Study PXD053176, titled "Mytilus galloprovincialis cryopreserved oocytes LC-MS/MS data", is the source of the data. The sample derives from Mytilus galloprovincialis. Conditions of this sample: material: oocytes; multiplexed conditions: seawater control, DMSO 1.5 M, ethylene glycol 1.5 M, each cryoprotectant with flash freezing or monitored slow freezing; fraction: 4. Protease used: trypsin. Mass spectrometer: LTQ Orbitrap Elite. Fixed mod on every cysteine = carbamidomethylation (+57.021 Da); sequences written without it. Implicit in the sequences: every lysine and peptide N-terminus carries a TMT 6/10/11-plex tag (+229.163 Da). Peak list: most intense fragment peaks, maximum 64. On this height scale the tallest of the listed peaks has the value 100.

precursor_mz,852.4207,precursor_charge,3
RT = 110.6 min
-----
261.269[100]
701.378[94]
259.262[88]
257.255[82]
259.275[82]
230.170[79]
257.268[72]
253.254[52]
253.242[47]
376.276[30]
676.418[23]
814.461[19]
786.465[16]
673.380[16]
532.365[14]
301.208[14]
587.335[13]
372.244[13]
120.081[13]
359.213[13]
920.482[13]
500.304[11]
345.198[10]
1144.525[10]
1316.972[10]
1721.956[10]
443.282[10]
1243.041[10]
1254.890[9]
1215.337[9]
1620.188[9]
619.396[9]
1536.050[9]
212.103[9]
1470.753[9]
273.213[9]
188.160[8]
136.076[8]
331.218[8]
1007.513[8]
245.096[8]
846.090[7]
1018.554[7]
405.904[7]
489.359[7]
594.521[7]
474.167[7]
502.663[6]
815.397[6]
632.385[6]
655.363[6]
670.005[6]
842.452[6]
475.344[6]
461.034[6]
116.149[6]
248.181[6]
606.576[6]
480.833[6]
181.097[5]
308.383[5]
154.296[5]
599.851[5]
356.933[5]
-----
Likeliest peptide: AAAGSNIFGGPM[Oxidation]DNSEDGSGVK
Chance of being right: 99%
Molecular formula: C101[13C]8H173N27[15N]2O39S | Explained intensity: 35% | Backbone bonds with an ion: 15 of 21 | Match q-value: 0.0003 | From protein: Microtubule-associated protein Jupiter (MGAL_10B036561, A0A8B6CE16) | Residues: 408-429 | Species: Mytilus galloprovincialis | Stretches of unproven order: F8-G9, G10-N14, E16-D17
Matched peaks:
mz,ion
120.081,immonium F
212.103,internal GGP
230.170,tag ion
273.213,a1+
301.208,b1+
372.244,b2+
376.276,y1+
443.282,b3+
474.167,internal PM[Oxidation]DN
475.344,y2+
500.304,b4+
532.365,y3+
587.335,b5+
619.396,y4+
673.380,a6+
676.418,y5+
701.378,b6+
786.465,a7+
814.461,b7+
920.482,y7+
1007.513,y8+
1018.554,b9+